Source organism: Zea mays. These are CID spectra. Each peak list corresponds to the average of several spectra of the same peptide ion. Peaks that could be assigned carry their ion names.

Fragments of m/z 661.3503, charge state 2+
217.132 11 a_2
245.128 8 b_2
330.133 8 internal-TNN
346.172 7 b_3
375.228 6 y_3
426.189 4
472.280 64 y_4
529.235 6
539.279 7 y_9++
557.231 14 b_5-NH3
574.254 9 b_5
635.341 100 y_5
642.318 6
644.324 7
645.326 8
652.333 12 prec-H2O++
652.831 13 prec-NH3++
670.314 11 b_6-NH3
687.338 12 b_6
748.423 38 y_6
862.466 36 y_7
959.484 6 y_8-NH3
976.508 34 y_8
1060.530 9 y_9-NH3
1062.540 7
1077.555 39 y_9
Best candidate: MLTNNIYPSIR, probability 0.99
Molecular formula: C58H96N16O17S | Backbone bonds with an ion: 7 of 10